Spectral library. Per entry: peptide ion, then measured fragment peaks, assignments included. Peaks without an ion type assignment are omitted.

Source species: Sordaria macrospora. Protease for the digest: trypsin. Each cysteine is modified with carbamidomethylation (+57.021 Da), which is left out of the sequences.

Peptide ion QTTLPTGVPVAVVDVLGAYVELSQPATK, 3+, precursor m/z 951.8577
197.128 -- 5 = VP internal; 215.101 -- 3 = VD internal; 230.113 -- 7 = b2; 248.161 -- 7 = y2; 268.166 -- 15 = PVA internal; 270.143 -- 6 = PAT internal; 313.151 -- 7 = b3-H2O; 355.197 -- 7 = PTGV internal;
367.234 -- 4 = VPVA internal; 385.210 -- 4 = AVVD internal; 416.249 -- 100 = y4; 426.238 -- 6 = b4-H2O; 444.249 -- 6 = b4; 526.297 -- 4 = y5-H2O; 544.304 -- 9 = y5; 581.327 -- 51 = PVAVVD internal;
631.339 -- 17 = y6; 744.431 -- 14 = y7; 780.421 -- 29 = b8-H2O; 798.434 -- 53 = b8; 873.464 -- 23 = y8; 972.527 -- 28 = y9; 1065.582 -- 9 = b11; 1135.582 -- 20 = y10;
1164.661 -- 6 = b12; 1206.629 -- 15 = y11; 1263.661 -- 77 = y12; 1376.722 -- 7 = y13; 1378.783 -- 8 = b14; 1590.833 -- 6 = y15
P(correct): 99%

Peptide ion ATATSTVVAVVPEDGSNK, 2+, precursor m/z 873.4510
145.097 -- 2 = a2; 155.081 -- 2 = b2-H2O; 173.092 -- 4 = b2; 226.119 -- 6 = b3-H2O; 244.128 -- 1 = b3; 256.129 -- 2 = TAT-H2O internal; 261.156 -- 2 = y2; 270.180 -- 3 = VVA internal;
274.140 -- 2 = TAT internal; 327.166 -- 4 = b4-H2O; 342.129 -- 1 = PED internal; 345.177 -- 5 = b4; 348.189 -- 1 = y3; 369.250 -- 1 = VVAV internal; 405.208 -- 12 = y4; 414.195 -- 3 = b5-H2O;
486.185 -- 2 = PEDGS internal; 515.243 -- 6 = b6-H2O; 520.234 -- 7 = y5; 533.259 -- 3 = b6; 600.225 -- 3 = PEDGSN internal; 614.315 -- 11 = b7-H2O; 632.322 -- 3 = b7; 713.387 -- 6 = b8-H2O;
728.324 -- 8 = y7-H2O; 729.302 -- 6 = y7-NH3; 731.392 -- 3 = b8; 746.331 -- 100 = y7; 784.416 -- 5 = b9-H2O; 802.424 -- 2 = b9; 827.385 -- 2 = y8-H2O; 845.400 -- 38 = y8;
883.486 -- 3 = b10-H2O; 901.494 -- 1 = b10; 944.470 -- 23 = y9; 1015.505 -- 45 = y10; 1114.573 -- 55 = y11; 1213.631 -- 12 = y12; 1314.701 -- 7 = y13; 1401.730 -- 6 = y14
P(correct): 99%

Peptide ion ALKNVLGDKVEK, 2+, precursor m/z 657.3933
129.102 -- 100 = y1-H2O; 130.086 -- 4 = y1-NH3; 147.113 -- 11 = y1; 157.134 -- 19 = a2; 185.128 -- 5 = b2; 214.119 -- 3 = NV internal; 242.187 -- 6 = LK internal; 243.143 -- 1 = KN internal;
258.145 -- 11 = y2-H2O; 276.156 -- 11 = y2; 301.153 -- 1 = GDK internal; 313.223 -- 5 = b3; 342.214 -- 5 = KNV internal; 375.224 -- 7 = y3; 400.220 -- 5 = GDKV internal; 409.255 -- 1 = b4-H2O;
410.239 -- 4 = b4-NH3; 414.233 -- 4 = LGDK internal; 427.264 -- 16 = b4; 455.299 -- 3 = LKNV internal; 485.308 -- 1 = y4-H2O; 498.341 -- 3 = a5; 501.281 -- 2 = y9²⁺; 503.316 -- 18 = y4;
509.311 -- 2 = b5-NH3; 526.334 -- 14 = b5; 556.821 -- 1 = y10-NH3²⁺; 565.332 -- 30 = y10²⁺; 584.347 -- 2 = b11²⁺; 618.344 -- 3 = y5; 621.874 -- 5 = y11²⁺; 622.389 -- 2 = b6-NH3;
639.418 -- 7 = b6; 648.388 -- 5 = parent-H2O²⁺; 648.874 -- 9 = parent-NH3²⁺; 675.367 -- 27 = y6; 770.439 -- 2 = y7-H2O; 788.452 -- 47 = y7; 811.464 -- 7 = b8; 869.514 -- 3 = y8-H2O;
887.519 -- 27 = y8; 983.541 -- 13 = y9-H2O; 1001.557 -- 70 = y9; 1038.634 -- 4 = b10; 1129.667 -- 11 = y10; 1167.679 -- 8 = b11
P(correct): 99%

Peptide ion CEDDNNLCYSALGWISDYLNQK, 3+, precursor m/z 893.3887
233.092 -- 9 = YS-H2O internal; 243.108 -- 5 = NQ internal; 251.103 -- 2 = YS internal; 257.161 -- 2 = y2-H2O; 258.144 -- 7 = y2-NH3; 262.085 -- 3 = a2; 275.171 -- 6 = y2; 290.080 -- 4 = b2;
324.100 -- 4 = CY internal; 357.191 -- 6 = LGW internal; 366.129 -- 6 = SDY internal; 372.187 -- 10 = y3-NH3; 389.214 -- 36 = y3; 405.107 -- 4 = b3; 479.212 -- 5 = ISDY internal; 502.297 -- 15 = y4;
520.138 -- 2 = b4; 634.175 -- 3 = b5; 665.364 -- 29 = y5; 731.196 -- 8 = b6-NH3; 748.220 -- 21 = b6; 780.386 -- 22 = y6; 843.284 -- 4 = b7-H2O; 844.278 -- 25 = b7-NH3;
850.396 -- 6 = y7-NH3; 861.301 -- 39 = b7; 867.419 -- 100 = y7; 963.473 -- 6 = y8-NH3; 980.507 -- 61 = y8; 1004.308 -- 13 = b8-NH3; 1021.323 -- 25 = b8; 1166.583 -- 18 = y9;
1206.575 -- 2 = y10-NH3; 1223.604 -- 80 = y10; 1253.409 -- 19 = b10-H2O; 1324.469 -- 9 = b11-H2O; 1325.444 -- 8 = b11-NH3; 1336.703 -- 9 = y11; 1342.455 -- 3 = b11; 1407.707 -- 4 = y12;
1512.557 -- 4 = b13
P(correct): 99%

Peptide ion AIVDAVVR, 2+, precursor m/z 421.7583
72.081 -- 24 = Imm-V; 86.097 -- 40 = Imm-L/I; 157.133 -- 100 = a2; 175.119 -- 10 = y1; 185.128 -- 40 = b2; 187.107 -- 3 = VD-CO internal; 215.102 -- 5 = VD internal; 257.161 -- 4 = y2-NH3;
274.187 -- 4 = y2; 284.195 -- 1 = b3; 286.140 -- 6 = VDA internal; 373.254 -- 4 = y3; 385.206 -- 3 = VDAV internal; 444.294 -- 31 = y4; 559.319 -- 41 = y5; 658.388 -- 56 = y6
P(correct): 99%

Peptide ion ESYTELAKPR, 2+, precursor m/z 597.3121
84.045 -- 3 = Imm-E-H2O; 84.081 -- 3 = Imm-K-NH3; 86.097 -- 11 = Imm-L/I; 102.055 -- 7 = a1; 136.076 -- 99 = Imm-Y; 175.119 -- 13 = y1; 189.086 -- 12 = a2; 199.071 -- 17 = b2-H2O;
200.140 -- 3 = AK internal; 213.087 -- 6 = TE-H2O internal; 217.082 -- 20 = b2; 223.107 -- 9 = SY-CO internal; 231.097 -- 11 = TE internal; 237.122 -- 10 = YT-CO internal; 247.107 -- 9 = YT-H2O internal; 251.102 -- 2 = SY internal;
255.143 -- 2 = y2-NH3; 265.117 -- 7 = YT internal; 272.171 -- 55 = y2; 344.180 -- 6 = TEL internal; 348.210 -- 4 = y6-H2O²⁺; 352.149 -- 2 = a3; 357.216 -- 3 = y6²⁺; 362.133 -- 18 = b3-H2O;
380.146 -- 3 = b3; 383.242 -- 2 = y3-NH3; 394.161 -- 3 = YTE internal; 400.266 -- 43 = y3; 407.742 -- 17 = y7²⁺; 463.181 -- 27 = b4-H2O; 471.303 -- 77 = y4; 480.265 -- 8 = y8-H2O²⁺;
481.190 -- 2 = b4; 489.276 -- 24 = y8²⁺; 523.784 -- 5 = y9-H2O²⁺; 532.789 -- 12 = y9²⁺; 567.362 -- 2 = y5-NH3; 584.387 -- 94 = y5; 588.307 -- 50 = parent-H2O²⁺; 592.220 -- 9 = b5-H2O;
610.234 -- 3 = b5; 695.412 -- 4 = y6-H2O; 705.304 -- 5 = b6-H2O; 713.428 -- 84 = y6; 814.479 -- 100 = y7; 977.536 -- 35 = y8
P(correct): 99%